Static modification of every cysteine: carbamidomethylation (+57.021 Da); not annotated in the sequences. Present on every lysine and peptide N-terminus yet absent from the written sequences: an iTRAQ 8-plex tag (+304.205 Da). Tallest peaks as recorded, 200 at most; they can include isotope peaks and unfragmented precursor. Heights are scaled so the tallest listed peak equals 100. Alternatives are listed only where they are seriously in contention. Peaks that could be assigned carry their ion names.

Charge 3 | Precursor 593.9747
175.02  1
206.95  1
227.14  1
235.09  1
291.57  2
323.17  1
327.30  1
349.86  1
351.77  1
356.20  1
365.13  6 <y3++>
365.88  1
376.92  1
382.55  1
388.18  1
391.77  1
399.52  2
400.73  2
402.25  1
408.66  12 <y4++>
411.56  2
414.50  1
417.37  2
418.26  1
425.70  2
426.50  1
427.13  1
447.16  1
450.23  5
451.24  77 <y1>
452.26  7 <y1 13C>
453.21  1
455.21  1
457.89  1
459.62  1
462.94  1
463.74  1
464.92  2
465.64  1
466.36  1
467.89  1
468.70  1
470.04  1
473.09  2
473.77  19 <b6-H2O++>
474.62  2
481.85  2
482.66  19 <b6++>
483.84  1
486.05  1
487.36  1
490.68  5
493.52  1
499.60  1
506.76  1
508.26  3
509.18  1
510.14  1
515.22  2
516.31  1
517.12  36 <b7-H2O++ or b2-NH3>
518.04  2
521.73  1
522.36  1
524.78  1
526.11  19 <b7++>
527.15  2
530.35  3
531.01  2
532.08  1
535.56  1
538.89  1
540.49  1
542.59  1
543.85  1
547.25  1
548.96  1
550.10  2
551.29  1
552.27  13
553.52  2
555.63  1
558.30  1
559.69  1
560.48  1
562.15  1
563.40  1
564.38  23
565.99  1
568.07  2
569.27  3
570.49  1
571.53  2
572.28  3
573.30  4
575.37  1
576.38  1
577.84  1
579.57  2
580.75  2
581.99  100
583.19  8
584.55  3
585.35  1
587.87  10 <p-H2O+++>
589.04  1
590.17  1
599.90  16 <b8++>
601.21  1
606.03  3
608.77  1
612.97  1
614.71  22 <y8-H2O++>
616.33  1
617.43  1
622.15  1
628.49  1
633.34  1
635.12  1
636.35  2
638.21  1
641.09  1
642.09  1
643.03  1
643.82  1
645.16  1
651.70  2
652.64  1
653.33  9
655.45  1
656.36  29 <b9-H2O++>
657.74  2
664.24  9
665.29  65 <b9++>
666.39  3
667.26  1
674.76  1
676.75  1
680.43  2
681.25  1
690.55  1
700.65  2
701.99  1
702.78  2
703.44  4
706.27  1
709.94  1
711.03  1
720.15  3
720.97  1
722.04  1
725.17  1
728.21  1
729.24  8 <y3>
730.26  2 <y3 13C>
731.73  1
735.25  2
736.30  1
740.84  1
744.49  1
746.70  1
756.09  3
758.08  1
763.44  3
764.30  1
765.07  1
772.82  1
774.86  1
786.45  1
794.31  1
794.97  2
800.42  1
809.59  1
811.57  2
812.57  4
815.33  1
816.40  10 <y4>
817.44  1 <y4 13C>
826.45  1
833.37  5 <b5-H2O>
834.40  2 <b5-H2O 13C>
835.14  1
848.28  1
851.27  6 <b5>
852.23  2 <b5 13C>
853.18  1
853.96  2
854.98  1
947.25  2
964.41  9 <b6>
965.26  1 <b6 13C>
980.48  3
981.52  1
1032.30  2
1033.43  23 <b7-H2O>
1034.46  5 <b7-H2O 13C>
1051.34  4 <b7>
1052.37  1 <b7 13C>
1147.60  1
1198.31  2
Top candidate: DNDDSISFMK (secure, 99%)
Elemental formula: C62[13C]14H122N18[15N]2O26S; Calculated mass: 1778.8970 Da; Mass error: +2.9 ppm; Intensity explained: 52%; Cleavages seen: 5 of 9; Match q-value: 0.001; Protein: eIF-2-alpha kinase activator GCN1 (GCN1, P33892); Protein positions: 189-198; Residues the ladder does not order: D1-S5

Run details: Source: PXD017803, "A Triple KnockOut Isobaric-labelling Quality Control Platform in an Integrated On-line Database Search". The material is from Saccharomyces cerevisiae. For digestion, trypsin was used. MS/MS fragmentation: CID. Fragment tolerance: 0.5 m/z.